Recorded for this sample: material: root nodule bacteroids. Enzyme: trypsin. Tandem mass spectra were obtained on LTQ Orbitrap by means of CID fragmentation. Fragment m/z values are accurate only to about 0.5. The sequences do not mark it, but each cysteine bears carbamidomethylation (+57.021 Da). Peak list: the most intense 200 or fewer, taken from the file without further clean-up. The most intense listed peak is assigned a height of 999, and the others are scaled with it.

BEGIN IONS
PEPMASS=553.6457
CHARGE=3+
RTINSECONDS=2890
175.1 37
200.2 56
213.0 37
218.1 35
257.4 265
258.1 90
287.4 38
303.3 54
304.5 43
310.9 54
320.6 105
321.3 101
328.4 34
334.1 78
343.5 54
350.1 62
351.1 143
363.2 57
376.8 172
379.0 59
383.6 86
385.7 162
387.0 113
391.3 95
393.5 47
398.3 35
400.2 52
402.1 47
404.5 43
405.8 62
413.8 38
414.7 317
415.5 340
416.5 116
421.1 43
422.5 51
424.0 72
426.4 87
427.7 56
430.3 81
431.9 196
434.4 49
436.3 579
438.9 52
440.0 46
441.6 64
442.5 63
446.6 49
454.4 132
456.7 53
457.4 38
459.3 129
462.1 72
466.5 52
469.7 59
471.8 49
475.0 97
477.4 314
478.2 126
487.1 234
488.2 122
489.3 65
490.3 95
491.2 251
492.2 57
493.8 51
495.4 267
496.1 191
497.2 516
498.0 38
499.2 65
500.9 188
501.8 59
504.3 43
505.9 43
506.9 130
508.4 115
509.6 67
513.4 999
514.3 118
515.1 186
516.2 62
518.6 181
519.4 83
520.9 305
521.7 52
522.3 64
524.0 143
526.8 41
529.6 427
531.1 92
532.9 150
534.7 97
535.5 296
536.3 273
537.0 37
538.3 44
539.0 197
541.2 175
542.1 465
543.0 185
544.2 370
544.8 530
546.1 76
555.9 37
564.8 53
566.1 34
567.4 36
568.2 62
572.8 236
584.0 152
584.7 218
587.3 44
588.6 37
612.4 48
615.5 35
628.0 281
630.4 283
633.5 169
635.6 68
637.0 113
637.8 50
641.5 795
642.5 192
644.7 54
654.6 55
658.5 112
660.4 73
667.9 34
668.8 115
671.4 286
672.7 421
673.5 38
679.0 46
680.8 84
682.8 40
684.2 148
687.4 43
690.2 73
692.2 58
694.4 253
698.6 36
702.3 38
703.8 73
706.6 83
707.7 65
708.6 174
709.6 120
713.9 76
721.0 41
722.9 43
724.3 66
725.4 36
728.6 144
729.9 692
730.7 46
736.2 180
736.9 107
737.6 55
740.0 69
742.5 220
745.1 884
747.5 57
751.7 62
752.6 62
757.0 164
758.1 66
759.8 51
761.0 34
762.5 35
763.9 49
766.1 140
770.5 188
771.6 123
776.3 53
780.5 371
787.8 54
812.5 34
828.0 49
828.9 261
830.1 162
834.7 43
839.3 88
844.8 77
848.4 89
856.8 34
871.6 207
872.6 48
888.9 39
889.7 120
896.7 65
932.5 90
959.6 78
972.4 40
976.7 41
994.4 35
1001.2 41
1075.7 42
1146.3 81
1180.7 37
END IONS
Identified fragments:
513.4,y(4)
641.5,y(6) +GA
770.5,y(7) +E
385.7,y(7)++
459.3,y(8)++ +F
572.8,y(10)++ +IN
630.4,y(11)++ +D
694.4,y(12)++ +K
745.1,y(13)++ +T
497.2,y(13)+++
780.5,y(14)++ +A
520.9,y(14)+++
400.2,b(4)
742.5,b(7) +DIN
757.0,b(14)++
495.4,y(4)-H2O
436.3,b(8)-H2O++
529.6,b(10)-H2O++
514.3,y(4) iso1
642.5,y(6) iso1
Rank 1: VATKDINFEGAPIRK - 99%
Modified residues: none; Monoisotopic mass: 1657.9152 Da; Error: +0.1 ppm; Source protein: Cytochrome P450 (GGE66_006472, A0A7X0A0D4); Organism: Rhizobium leguminosarum; Precursor neutral mass: 1657.915 Da; Stretches of unproven order: I6-N7, G10-A11, P12-R14